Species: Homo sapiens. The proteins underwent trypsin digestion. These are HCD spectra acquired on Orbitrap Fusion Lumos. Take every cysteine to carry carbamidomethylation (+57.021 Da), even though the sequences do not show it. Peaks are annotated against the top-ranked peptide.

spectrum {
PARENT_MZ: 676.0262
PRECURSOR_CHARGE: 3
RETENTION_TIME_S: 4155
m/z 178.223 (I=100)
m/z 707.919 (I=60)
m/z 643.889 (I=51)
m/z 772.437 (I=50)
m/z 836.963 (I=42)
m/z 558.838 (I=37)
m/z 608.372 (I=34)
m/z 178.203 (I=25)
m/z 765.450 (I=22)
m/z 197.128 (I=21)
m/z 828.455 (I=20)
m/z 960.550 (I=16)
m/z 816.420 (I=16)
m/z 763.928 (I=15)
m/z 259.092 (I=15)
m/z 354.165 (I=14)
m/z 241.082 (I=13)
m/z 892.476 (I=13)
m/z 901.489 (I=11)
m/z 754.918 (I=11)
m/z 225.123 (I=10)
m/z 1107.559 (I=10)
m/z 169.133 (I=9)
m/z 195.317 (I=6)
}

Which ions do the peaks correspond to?
960.550 y7+ | 558.838 y8++ +R | 608.372 y9++ +V | 643.889 y10++ +A | 707.919 y11++ +Q | 772.437 y12++ +E | 836.963 y13++ +E | 901.489 y14++ +E | 225.123 b2+ +[Gln->pyro-Glu]-QL | 354.165 b3+ +E | 763.928 y12-NH3++ | 828.455 y13-NH3++ | 892.476 y14-H2O++ | 197.128 a2+ | 241.082 int EE-H2O | 259.092 int EE

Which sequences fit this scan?
[Gln->pyro-Glu]-QLEEEQAVRPK[GG]YLLGR [0.99]

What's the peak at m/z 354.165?
The peak at m/z 354.165 is b3+: the first 3 residues (QLE), charge 1+.

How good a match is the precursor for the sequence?
-3.7 ppm, based on a calculated m/z of 676.0287.

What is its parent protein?
G2/mitotic-specific cyclin-B1 (CCNB1, P14635), residues 180 to 195.

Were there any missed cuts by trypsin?
No.